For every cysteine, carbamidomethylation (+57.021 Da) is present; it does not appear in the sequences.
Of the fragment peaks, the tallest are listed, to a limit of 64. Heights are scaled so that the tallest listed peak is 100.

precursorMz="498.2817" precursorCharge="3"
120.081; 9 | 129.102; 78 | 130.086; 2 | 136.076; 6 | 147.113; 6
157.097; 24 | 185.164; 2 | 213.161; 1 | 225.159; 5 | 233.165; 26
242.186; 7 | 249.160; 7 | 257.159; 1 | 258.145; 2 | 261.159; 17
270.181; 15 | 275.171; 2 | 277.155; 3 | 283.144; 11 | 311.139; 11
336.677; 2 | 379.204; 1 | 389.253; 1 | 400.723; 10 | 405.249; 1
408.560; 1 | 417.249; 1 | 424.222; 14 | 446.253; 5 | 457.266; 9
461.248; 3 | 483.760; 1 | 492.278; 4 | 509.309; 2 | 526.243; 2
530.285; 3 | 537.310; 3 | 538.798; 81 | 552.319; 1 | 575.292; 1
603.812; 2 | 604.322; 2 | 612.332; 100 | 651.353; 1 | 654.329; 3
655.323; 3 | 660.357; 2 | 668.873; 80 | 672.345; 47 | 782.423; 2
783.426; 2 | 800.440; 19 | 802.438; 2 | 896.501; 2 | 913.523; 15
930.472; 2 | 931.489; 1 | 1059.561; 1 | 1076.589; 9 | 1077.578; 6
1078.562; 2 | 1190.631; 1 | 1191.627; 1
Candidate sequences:
#1 GVLFYLKPNWQK - confident
Mods: none | Elemental formula: C74H109N17O16 | Calculated mass: 1491.8238 Da | Precursor error: -0.4 ppm | Intensity explained: 95% | Cleavages seen: 10 of 11 | Measured neutral mass: 1491.823 Da
Peaks accounted for:
imm F	120.08
a2	129.10
y1-NH3	130.09
imm Y	136.08
y1	147.11
b2	157.10
internal VL-CO	185.16
internal VL	213.16
internal LF-CO	233.17
a3	242.19
internal YL-CO	249.16
y2-H2O	257.16
y2-NH3	258.15
internal LF	261.16
b3	270.18
y2	275.17
internal YL	277.16
internal FY-CO	283.14
internal FY	311.14
y5++	336.68
a4	389.25
y6++	400.72
internal YLK	405.25
b4	417.25
internal LFY	424.22
y10+++	446.25
y7++	457.27
y3	461.25
prec-H2O+++	492.28
internal PNWQ	526.24
y8-NH3++	530.29
internal LFYL	537.31
y8++	538.80
internal FYLK	552.32
y4	575.29
y9++	612.33
y5-NH3	655.32
y10-NH3++	660.36
y10++	668.87
y5	672.35
y6	800.44
y7-NH3	896.50
y7	913.52
y8-NH3	1059.56
y8	1076.59

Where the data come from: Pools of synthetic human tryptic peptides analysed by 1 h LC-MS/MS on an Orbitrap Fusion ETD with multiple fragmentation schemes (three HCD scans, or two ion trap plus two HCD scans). The sample: run type: standard. Fragmentation by HCD. Material: synthetic peptides.